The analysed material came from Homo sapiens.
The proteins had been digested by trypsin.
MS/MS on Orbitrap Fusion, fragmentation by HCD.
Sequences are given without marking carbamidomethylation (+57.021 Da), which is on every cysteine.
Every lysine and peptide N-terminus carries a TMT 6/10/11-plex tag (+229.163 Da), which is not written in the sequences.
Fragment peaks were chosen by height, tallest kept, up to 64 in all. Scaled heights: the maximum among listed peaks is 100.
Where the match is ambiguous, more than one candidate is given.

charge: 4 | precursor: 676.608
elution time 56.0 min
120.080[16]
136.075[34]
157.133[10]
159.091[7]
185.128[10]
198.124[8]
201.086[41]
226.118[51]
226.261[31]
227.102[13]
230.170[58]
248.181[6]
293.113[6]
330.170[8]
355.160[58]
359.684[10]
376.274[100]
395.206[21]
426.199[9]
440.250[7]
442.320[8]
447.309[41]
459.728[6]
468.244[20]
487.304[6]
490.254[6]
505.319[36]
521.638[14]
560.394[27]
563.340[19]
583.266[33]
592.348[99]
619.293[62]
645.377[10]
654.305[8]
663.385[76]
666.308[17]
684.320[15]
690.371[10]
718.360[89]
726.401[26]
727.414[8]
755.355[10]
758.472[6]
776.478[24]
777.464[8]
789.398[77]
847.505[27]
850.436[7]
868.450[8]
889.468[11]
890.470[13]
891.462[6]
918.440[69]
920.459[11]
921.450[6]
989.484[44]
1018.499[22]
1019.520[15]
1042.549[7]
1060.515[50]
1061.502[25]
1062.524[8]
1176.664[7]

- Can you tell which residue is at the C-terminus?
  K, that is, lysine.

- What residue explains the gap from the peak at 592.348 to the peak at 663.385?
  The gap comes to 71.037. The residue that fits is alanine (A), residue mass 71.037.

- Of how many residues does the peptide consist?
  The peptide has 21 residues.

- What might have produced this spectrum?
  #1 MEEVAEAAPQELDTIALASEK [very high]

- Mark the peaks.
  int. IA-CO at 157.133, int. IA at 185.128, int. PQ-CO at 198.124, int. AE at 201.086, int. PQ at 226.118, cleaved tag at 230.170, int. PQE at 355.160, y_1 at 376.274, int. APQE at 426.199, int. PQEL at 468.244, y_2-H2O at 487.304, b_2 at 490.254, y_2 at 505.319, int. PQELD at 583.266, y_3 at 592.348, b_3 at 619.293, y_10^2+ at 645.377, y_4 at 663.385, int. PQELDT at 684.320, a_4 at 690.371, b_4 at 718.360, b_5 at 789.398, y_6 at 847.505, b_6 at 918.440, b_7 at 989.484, b_8 at 1060.515, y_9 at 1176.664

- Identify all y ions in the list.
  y1, y2, y3, y4, y6, y9 and y10.

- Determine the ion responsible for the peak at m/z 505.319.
  m/z 505.319 is y_2: the last 2 residues (EK), charge 1+.